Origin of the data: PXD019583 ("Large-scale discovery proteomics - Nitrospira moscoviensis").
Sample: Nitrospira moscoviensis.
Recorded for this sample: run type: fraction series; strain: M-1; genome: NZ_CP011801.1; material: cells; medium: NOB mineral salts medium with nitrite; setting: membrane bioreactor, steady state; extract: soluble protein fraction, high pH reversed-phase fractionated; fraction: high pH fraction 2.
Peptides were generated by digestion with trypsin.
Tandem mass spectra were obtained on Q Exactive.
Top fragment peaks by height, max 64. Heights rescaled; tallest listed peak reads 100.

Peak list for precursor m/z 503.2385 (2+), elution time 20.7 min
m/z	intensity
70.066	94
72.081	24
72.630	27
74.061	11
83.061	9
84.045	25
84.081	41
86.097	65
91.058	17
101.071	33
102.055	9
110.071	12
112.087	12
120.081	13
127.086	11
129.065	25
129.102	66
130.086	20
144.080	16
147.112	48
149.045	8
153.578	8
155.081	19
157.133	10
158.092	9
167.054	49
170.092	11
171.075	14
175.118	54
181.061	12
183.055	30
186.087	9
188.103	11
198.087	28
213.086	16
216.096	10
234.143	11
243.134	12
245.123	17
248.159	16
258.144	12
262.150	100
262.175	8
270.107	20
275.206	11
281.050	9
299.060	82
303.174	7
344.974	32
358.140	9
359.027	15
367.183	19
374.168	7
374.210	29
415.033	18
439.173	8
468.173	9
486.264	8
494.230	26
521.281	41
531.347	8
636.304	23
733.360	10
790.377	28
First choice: QSGPDFAQR [secure, 99%]
PTMs: none; Elemental formula: C42H64N14O15; Calculated mass: 1004.4676 Da; Share of listed intensity explained: 35%; Cleavages seen: 7 of 8; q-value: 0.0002; Source protein: Putative O-methyltransferase, family 2 (NITMOv2_3654, A0A0K2GGH7); Taxon: Nitrospira moscoviensis; Measured neutral mass: 1004.462 Da; Order not fixed by the main ion series: Q1-S2
Fragment annotation: 70.066 = immonium P, 84.045 = immonium Q-NH3, 101.071 = a1, 112.087 = immonium R-NH3, 120.081 = immonium F, 158.092 = y1-NH3, 175.118 = y1, 188.103 = a2, 198.087 = b2-H2O, 216.096 = b2, 245.123 = a3, 270.107 = int GPD, 303.174 = y2, 367.183 = y6²⁺, 374.210 = y3, 468.173 = b5-NH3, 494.230 = precursor-H2O²⁺, 521.281 = y4, 636.304 = y5, 733.360 = y6, 790.377 = y7